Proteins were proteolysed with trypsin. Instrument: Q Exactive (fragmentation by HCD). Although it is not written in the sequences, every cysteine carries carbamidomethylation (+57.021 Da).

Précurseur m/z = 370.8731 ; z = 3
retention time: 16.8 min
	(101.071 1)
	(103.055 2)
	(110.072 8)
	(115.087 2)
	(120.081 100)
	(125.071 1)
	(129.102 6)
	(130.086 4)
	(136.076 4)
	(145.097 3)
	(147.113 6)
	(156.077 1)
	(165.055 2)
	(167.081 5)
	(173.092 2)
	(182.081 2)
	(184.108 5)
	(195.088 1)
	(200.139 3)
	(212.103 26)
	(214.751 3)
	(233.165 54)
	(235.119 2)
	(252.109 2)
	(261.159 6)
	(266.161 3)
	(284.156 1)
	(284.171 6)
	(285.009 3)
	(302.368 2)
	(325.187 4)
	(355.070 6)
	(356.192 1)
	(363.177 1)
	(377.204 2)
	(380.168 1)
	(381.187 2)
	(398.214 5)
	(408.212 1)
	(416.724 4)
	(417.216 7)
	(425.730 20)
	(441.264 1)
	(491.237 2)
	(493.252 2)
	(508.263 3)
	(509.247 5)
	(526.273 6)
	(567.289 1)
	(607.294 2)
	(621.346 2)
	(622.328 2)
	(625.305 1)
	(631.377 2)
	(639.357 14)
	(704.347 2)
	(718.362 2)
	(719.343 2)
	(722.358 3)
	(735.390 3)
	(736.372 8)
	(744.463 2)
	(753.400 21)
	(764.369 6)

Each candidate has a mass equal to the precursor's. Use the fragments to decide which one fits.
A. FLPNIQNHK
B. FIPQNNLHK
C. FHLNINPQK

A, i.e. FLPNIQNHK.

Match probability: 99%
Fragment assignments: 101.071 is imm. Q, 110.072 is imm. H, 120.081 is imm. F, 129.102 is y(1)-H2O, 130.086 is y(1)-NH3, 147.113 is y(1), 184.108 is PN-CO internal, 212.103 is PN internal, 233.165 is a(2), 252.109 is NH internal, 261.159 is b(2), 266.161 is y(2)-H2O, 284.156 is y(7)^3, 284.171 is y(2), 325.187 is LPN internal, 356.192 is NIQ internal, 377.204 is y(6)^2, 380.168 is QNH internal, 381.187 is y(3)-NH3, 398.214 is y(3), 417.216 is y(7)-NH3^2, 425.730 is y(7)^2, 493.252 is IQNH internal, 508.263 is y(4)-H2O, 509.247 is y(4)-NH3, 526.273 is y(4), 567.289 is PNIQN internal, 622.328 is y(5)-NH3, 639.357 is y(5), 704.347 is PNIQNH internal, 736.372 is y(6)-NH3, 753.400 is y(6)